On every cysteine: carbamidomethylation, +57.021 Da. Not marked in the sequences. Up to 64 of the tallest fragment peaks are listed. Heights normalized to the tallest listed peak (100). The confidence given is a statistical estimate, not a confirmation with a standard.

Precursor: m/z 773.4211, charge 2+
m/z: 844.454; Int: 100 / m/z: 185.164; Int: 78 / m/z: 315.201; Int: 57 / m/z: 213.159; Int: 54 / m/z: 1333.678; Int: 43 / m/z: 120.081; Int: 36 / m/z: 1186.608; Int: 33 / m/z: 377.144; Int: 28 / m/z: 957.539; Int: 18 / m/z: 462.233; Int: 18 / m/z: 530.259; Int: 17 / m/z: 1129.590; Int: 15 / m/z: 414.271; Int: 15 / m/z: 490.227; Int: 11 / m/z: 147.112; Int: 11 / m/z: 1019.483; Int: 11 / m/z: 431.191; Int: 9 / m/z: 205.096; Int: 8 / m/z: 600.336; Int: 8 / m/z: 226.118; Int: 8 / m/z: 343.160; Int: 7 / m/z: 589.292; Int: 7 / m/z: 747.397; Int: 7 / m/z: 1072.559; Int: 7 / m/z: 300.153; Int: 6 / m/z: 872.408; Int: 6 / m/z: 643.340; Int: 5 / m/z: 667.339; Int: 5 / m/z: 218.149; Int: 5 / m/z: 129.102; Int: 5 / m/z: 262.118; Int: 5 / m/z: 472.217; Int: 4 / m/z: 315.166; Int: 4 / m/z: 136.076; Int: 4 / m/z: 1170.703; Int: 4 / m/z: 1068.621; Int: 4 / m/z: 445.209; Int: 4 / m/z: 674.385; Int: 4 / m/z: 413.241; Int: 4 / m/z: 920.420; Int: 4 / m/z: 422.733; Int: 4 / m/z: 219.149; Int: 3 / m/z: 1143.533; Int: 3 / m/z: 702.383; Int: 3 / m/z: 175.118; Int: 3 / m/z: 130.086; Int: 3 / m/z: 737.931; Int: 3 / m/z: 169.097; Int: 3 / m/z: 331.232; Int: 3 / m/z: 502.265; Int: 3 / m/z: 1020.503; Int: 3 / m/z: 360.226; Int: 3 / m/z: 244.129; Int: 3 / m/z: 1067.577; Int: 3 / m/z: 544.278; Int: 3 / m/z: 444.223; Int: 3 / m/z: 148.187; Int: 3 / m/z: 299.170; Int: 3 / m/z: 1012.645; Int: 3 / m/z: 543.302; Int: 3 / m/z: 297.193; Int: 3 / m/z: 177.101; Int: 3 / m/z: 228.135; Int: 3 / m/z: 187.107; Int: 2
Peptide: LVFGGDLPFGEVPAK (prob. 99%)
Elemental formula: C74H112N16O20
Precursor error: +2.4 ppm
Intensity explained: 80%
Bond coverage: 12 of 14
Protein match: 6-phosphogluconolactonase (AXG93_1881s1220, A0A176W5F0)
Location: 301-315
Species: Marchantia polymorpha
Observed mass: 1544.828 Da
Residues whose order the peaks leave open: L1-V2, G10-E11
Assignments:
m/z: 844.454; Int: 100 (y8) / m/z: 185.164; Int: 78 (a2) / m/z: 315.201; Int: 57 (y3) / m/z: 213.159; Int: 54 (b2) / m/z: 1333.678; Int: 43 (y13) / m/z: 120.081; Int: 36 (Imm-F) / m/z: 1186.608; Int: 33 (y12) / m/z: 377.144; Int: 28 (int FGGD) / m/z: 957.539; Int: 18 (y9) / m/z: 462.233; Int: 18 (unknown) / m/z: 530.259; Int: 17 (int PFGEV) / m/z: 1129.590; Int: 15 (y11) / m/z: 414.271; Int: 15 (y4) / m/z: 490.227; Int: 11 (unknown) / m/z: 147.112; Int: 11 (y1) / m/z: 1019.483; Int: 11 (unknown) / m/z: 431.191; Int: 9 (int PFGE) / m/z: 205.096; Int: 8 (int FG) / m/z: 600.336; Int: 8 (y6) / m/z: 226.118; Int: 8 (unknown) / m/z: 343.160; Int: 7 (int GGDL) / m/z: 589.292; Int: 7 (b6) / m/z: 747.397; Int: 7 (y7) / m/z: 1072.559; Int: 7 (y10) / m/z: 300.153; Int: 6 (unknown) / m/z: 872.408; Int: 6 (unknown) / m/z: 643.340; Int: 5 (unknown) / m/z: 667.339; Int: 5 (y13 2+) / m/z: 218.149; Int: 5 (y2) / m/z: 129.102; Int: 5 (y1-H2O) / m/z: 262.118; Int: 5 (int FGG) / m/z: 472.217; Int: 4 (unknown) / m/z: 315.166; Int: 4 (unknown) / m/z: 136.076; Int: 4 (unknown) / m/z: 1170.703; Int: 4 (unknown) / m/z: 1068.621; Int: 4 (unknown) / m/z: 445.209; Int: 4 (unknown) / m/z: 674.385; Int: 4 (a7) / m/z: 413.241; Int: 4 (unknown) / m/z: 920.420; Int: 4 (unknown) / m/z: 422.733; Int: 4 (y8 2+) / m/z: 219.149; Int: 3 (unknown) / m/z: 1143.533; Int: 3 (unknown) / m/z: 702.383; Int: 3 (b7) / m/z: 175.118; Int: 3 (unknown) / m/z: 130.086; Int: 3 (y1-NH3) / m/z: 737.931; Int: 3 (unknown) / m/z: 169.097; Int: 3 (int PA) / m/z: 331.232; Int: 3 (unknown) / m/z: 502.265; Int: 3 (unknown) / m/z: 1020.503; Int: 3 (unknown) / m/z: 360.226; Int: 3 (b3) / m/z: 244.129; Int: 3 (unknown) / m/z: 1067.577; Int: 3 (unknown) / m/z: 544.278; Int: 3 (unknown) / m/z: 444.223; Int: 3 (unknown) / m/z: 148.187; Int: 3 (unknown) / m/z: 299.170; Int: 3 (unknown) / m/z: 1012.645; Int: 3 (unknown) / m/z: 543.302; Int: 3 (unknown) / m/z: 297.193; Int: 3 (y3-H2O) / m/z: 177.101; Int: 3 (int FG-CO) / m/z: 228.135; Int: 3 (unknown) / m/z: 187.107; Int: 2 (unknown)

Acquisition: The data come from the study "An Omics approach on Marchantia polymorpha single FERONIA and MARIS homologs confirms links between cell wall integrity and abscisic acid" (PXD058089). Material from Marchantia polymorpha was analysed. Sample conditions: run type: fraction series; material: thallus with rhizoids; pooled conditions: Tak-1, Tak-2, Mpfer-1, Mpmri-1; extract: strong cation exchange fractionation; fraction: SCX fraction 5. The protease used was trypsin. Mass spectrometer: Q Exactive Plus. Fragmentation method: HCD.